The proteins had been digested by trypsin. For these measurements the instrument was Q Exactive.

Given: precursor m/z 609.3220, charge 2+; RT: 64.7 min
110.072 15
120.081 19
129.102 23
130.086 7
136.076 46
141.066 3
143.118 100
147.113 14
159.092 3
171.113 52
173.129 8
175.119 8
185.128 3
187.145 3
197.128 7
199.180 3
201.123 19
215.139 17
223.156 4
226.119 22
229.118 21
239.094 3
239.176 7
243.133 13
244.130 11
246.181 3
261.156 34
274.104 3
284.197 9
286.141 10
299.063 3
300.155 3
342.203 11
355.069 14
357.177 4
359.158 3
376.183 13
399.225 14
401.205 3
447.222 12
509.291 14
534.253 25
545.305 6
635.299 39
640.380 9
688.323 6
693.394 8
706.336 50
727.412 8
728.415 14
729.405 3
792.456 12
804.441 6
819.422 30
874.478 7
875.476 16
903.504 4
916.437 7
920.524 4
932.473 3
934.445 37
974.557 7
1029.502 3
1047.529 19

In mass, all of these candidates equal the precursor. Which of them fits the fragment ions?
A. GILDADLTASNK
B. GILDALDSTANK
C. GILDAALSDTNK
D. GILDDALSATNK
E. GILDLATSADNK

E, GILDLATSADNK. Matched b and y fragment ions: 8 for A, 9 for B, 8 for C, 8 for D and 13 for E.

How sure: 0.99
Peak annotations:
m/z 147.113: y1
m/z 261.156: y2
m/z 376.183: y3
m/z 447.222: y4
m/z 534.253: y5
m/z 635.299: y6
m/z 706.336: y7
m/z 819.422: y8
m/z 934.445: y9
m/z 1047.529: y10
m/z 171.113: b2
m/z 284.197: b3
m/z 399.225: b4
m/z 129.102: y1-H2O
m/z 130.086: y1-NH3
m/z 244.130: y2-NH3
m/z 359.158: y3-NH3
m/z 688.323: y7-H2O
m/z 401.205: y8-H2O(2+)
m/z 916.437: y9-H2O
m/z 143.118: a2
m/z 185.128: int LA
m/z 201.123: int LD-CO
m/z 229.118: int LD
m/z 274.104: int SAD
m/z 300.155: int DLA
m/z 342.203: int ILD